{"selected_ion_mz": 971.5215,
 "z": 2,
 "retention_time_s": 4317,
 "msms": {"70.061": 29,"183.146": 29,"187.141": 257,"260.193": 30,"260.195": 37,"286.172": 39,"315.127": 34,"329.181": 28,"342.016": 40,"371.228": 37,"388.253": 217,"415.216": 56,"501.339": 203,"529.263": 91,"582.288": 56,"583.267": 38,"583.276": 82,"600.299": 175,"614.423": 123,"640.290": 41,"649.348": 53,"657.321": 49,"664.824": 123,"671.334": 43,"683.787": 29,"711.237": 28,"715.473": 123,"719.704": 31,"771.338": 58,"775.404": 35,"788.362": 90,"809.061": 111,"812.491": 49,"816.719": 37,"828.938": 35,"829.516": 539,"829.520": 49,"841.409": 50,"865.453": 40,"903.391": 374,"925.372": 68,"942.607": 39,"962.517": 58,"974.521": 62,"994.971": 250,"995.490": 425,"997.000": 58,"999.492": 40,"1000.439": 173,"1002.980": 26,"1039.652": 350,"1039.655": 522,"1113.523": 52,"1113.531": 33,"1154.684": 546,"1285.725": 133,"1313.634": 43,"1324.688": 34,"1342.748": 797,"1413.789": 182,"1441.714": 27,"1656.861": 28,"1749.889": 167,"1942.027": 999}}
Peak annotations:
260.195 → y2 +LK
388.253 → y3 +Q
501.339 → y4 +I
614.423 → y5 +L
715.473 → y6 +T
829.516 → y7 +N
942.607 → y8 +I
1039.652 → y9 +P
1154.684 → y10 +D
1285.725 → y11 +M
1342.748 → y12 +G
1413.789 → y13 +A
1656.861 → y15 +EN
828.938 → y15^2+
286.172 → b3 +TLA
415.216 → b4 +E
529.263 → b5 +N
600.299 → b6 +A
657.321 → b7 +G
788.362 → b8 +M
903.391 → b9 +D
1000.439 → b10 +P
1113.523 → b11 +I
1441.714 → b14 +NTL
371.228 → y3-NH3
812.491 → y7-NH3
582.288 → b6-H2O
583.276 → b6-NH3
640.290 → b7-NH3
771.338 → b8-NH3
187.141 → a2
962.517 → precursor-H2O^2+
1942.027 → precursor
329.181 → internal INT
Best hit: TLAENAGMDPINTLIQLK, near certain, 99%
Modified residues: none; Formula: C84H144N22O28S; Explained intensity: 71%; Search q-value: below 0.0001; Protein match: Thermosome subunit alpha (CPM_1359, A0A1N5VEY8); Location: 447-464; Organism: Cuniculiplasma divulgatum; Residues the ladder does not order: T1-A3, L17-K18

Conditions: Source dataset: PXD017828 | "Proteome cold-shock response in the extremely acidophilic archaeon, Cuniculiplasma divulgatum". Sample origin: Cuniculiplasma divulgatum. The study asks how the acidophilic archaeon Cuniculiplasma divulgatum responds to a short cold shock. Triplicate exponential cultures grown at 37 °C were split; one half was placed at 0 °C for 3 h while the other half stayed at 37 °C, and intracellular proteomes were compared by label-free quantification. Experimental condition: strain: S5 (JCM 30642T); material: cells; medium: modified DSMZ medium 88. Digested with trypsin.